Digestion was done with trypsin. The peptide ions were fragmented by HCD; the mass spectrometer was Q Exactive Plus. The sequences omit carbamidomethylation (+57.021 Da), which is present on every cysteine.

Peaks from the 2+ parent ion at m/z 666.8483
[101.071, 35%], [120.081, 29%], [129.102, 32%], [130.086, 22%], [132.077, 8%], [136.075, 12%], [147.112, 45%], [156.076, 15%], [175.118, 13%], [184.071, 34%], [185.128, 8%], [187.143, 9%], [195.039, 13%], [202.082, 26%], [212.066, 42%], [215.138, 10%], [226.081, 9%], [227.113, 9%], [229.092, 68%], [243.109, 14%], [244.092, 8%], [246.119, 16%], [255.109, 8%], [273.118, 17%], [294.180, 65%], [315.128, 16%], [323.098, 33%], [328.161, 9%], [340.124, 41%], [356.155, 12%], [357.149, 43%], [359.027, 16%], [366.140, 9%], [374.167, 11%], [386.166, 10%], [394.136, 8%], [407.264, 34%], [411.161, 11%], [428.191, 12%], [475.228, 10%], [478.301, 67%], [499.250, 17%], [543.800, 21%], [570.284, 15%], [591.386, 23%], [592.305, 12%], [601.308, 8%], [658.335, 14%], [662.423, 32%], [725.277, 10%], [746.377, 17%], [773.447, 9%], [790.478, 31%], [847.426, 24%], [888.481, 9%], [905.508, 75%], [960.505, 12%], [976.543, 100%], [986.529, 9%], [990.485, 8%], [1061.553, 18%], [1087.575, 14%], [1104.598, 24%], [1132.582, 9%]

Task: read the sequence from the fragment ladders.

With m/z 666.8483 and charge 2+, the precursor has a neutral mass of 1331.682 Da.

With water plus a proton (19.018) as the starting point, the y ladder from the C-terminus reads:
y1 147.112: +128.094 = K
y2 294.180: +147.068 = F
y3 407.264: +113.084 = L/I
y4 478.301: +71.037 = A
y5 591.386: +113.085 = L/I
y6 662.423: +71.037 = A
y7 790.478: +128.055 = Q
y8 905.508: +115.030 = D
y9 976.543: +71.035 = A
y10 1104.598: +128.055 = Q
Final y -> MH+: 228.09 = perhaps D + L/I, or E + V, or M + P, or N + N (order unknown)

With a proton (1.007) as the starting point, the b ladder from the N-terminus reads:
b2 229.092: +228.085 = perhaps M + P, or N + N (order unknown)
b3 357.149: +128.057 = Q
b4 428.191: +71.042 = A

Result: <gap 228.085>QADQALALFK, incomplete where a mass is shown. Read L as L or I.

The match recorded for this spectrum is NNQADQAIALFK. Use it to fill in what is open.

Gap 228.085 -> NN (228.086)
The whole peptide comes to 1331.683 Da, against 1331.682 measured.

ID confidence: 0.99
Fragment assignments: immonium Q 101.071 | immonium F 120.081 | y1-H2O 129.102 | y1-NH3 130.086 | y1 147.112 | internal AI 185.128 | b2-NH3 212.066 | b2 229.092 | internal NQ 243.109 | internal DQ 244.092 | y2 294.180 | internal QAD 315.128 | b3-NH3 340.124 | b3 357.149 | internal ADQA 386.166 | y3 407.264 | b4-NH3 411.161 | b4 428.191 | y4 478.301 | y10-H2O++ 543.800 | y5 591.386 | y11-NH3++ 601.308 | precursor-NH3++ 658.335 | y6 662.423 | b7-NH3 725.277 | y7-NH3 773.447 | y7 790.478 | y8-NH3 888.481 | y8 905.508 | y9 976.543 | y10-NH3 1087.575 | y10 1104.598